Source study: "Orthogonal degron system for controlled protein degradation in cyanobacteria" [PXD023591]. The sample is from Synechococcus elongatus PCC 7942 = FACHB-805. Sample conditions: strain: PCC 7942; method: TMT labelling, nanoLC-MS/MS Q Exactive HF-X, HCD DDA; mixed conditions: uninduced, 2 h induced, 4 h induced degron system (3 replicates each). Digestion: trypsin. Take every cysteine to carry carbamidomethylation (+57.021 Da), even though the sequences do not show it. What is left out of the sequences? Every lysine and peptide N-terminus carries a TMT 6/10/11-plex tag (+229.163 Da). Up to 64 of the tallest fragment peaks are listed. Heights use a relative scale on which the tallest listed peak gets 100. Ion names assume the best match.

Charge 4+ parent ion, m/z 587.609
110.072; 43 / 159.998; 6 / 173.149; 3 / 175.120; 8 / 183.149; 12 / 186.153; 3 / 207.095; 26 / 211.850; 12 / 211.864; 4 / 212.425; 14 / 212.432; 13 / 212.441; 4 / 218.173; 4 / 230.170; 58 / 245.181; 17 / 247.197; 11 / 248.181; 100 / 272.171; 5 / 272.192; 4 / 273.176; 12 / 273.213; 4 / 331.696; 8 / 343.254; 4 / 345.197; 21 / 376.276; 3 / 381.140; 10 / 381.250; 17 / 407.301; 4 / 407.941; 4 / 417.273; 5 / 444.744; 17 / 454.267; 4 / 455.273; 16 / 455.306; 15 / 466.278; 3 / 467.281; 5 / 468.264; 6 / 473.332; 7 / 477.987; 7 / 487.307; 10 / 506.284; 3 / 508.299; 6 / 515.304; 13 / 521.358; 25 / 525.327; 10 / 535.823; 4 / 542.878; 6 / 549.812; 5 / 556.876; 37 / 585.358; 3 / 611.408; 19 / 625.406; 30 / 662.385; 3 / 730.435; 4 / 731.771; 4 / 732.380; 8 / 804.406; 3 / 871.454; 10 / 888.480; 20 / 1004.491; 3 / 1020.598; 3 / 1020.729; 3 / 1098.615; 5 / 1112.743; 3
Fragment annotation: 110.072 (imm H); 175.120 (y1); 230.170 (cleaved tag); 272.171 (y2); 331.696 (y5++); 343.254 (b1); 407.301 (b3++); 417.273 (b7+++); 444.744 (y7++); 508.299 (y4-NH3); 521.358 (b5++); 525.327 (y4); 549.812 (y9++); 556.876 (b6++); 625.406 (b7++); 662.385 (y5); 871.454 (y7-NH3); 888.480 (y7); 1098.615 (y9); 1112.743 (b6)
Best candidate: IIKVEAHPIPEHPRPR
Assignment confidence: 0.99
Modifications: only the fixed ones
Calculated monoisotopic mass: 2346.4054 Da
Explained intensity: 40%
From protein: Geranylgeranyl reductase (Synpcc7942_0385, Q31RA2)
Protein positions: 295-310
Species: Synechococcus elongatus